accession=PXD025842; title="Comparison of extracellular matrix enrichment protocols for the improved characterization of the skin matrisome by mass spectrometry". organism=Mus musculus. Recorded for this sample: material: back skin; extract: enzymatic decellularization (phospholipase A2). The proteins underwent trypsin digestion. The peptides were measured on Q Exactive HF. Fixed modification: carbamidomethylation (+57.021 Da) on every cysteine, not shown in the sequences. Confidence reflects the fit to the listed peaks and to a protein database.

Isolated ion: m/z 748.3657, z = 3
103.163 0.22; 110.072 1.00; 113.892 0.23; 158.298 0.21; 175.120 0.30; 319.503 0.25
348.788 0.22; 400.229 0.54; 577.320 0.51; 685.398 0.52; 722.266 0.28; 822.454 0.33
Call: RSPVHPESSEGEEHSVVPQR
Estimated confidence: 90%
Monoisotopic mass: 2242.0727 Da | Matched intensity: 69% | Cleavages seen: 5 of 19 | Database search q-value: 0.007 | Protein match: Filaggrin-2 (Flg2, Q2VIS4) | Organism: Mus musculus | Neutral mass: 2242.075 Da
Identified fragments: {"110.072": "immonium H", "175.120": "y1", "400.229": "y3", "577.320": "b5", "685.398": "y6", "822.454": "y7"}